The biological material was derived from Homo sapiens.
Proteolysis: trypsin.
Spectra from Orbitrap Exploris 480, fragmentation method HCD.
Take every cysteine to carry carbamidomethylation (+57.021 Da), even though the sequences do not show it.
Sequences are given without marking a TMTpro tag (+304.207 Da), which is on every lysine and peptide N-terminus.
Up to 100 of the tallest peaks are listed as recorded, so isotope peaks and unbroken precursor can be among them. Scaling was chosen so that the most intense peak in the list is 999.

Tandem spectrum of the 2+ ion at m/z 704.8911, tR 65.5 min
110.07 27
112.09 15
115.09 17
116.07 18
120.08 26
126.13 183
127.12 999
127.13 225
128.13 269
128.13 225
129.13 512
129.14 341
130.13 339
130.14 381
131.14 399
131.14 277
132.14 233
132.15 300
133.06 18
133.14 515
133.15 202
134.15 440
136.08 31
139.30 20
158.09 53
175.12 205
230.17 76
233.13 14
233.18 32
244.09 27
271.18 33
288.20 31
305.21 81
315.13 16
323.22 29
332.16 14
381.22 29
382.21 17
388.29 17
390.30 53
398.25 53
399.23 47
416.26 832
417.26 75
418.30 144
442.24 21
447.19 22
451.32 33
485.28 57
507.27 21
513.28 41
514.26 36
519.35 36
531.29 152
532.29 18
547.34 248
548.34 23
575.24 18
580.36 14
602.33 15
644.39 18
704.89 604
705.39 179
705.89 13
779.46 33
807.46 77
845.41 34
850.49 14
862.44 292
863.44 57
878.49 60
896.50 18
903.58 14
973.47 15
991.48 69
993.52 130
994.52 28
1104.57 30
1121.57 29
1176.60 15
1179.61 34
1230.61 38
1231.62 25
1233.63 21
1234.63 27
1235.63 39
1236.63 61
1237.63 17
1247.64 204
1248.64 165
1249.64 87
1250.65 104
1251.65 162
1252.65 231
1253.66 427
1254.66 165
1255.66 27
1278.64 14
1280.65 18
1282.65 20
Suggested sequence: LEPYADQLR
Match confidence: 0.99
Molecular formula: C57[13C]7H102N14[15N]2O19
Monoisotopic mass: 1407.7683 Da
Precursor mass error: -0.4 ppm
Matched intensity: 80%
Bond coverage: 8 of 8
Source protein: Apolipoprotein A-IV (APOA4, P06727)
Organism: Homo sapiens
Annotated peaks:
175.12  y1
288.20  y2
416.26  y3
531.29  y4
602.33  y5
862.44  y7
991.48  y8
418.30  b1
547.34  b2
644.39  b3
807.46  b4
878.49  b5
993.52  b6
1121.57  b7
158.09  y1-NH3
271.18  y2-NH3
398.25  y3-H2O
399.23  y3-NH3
513.28  y4-H2O
514.26  y4-NH3
845.41  y7-NH3
973.47  y8-H2O
390.30  a1
519.35  a2
779.46  a4
850.49  a5
704.89  parent++
244.09  int DQ
315.13  int ADQ
332.16  int PYA
447.19  int PYAD
575.24  int PYADQ
112.09  immonium R-NH3
136.08  immonium Y
305.21  whole tag
126.13  tag reporter
127.12  tag reporter
127.13  tag reporter
128.13  tag reporter
128.13  tag reporter
129.13  tag reporter
129.14  tag reporter
130.13  tag reporter
130.14  tag reporter
131.14  tag reporter
131.14  tag reporter
132.14  tag reporter
132.15  tag reporter
133.14  tag reporter
133.15  tag reporter
134.15  tag reporter
417.26  y3 13C
532.29  y4 13C
548.34  b2 13C
705.39  parent++ 13C
705.89  parent++ 13C2
863.44  y7 13C
994.52  b6 13C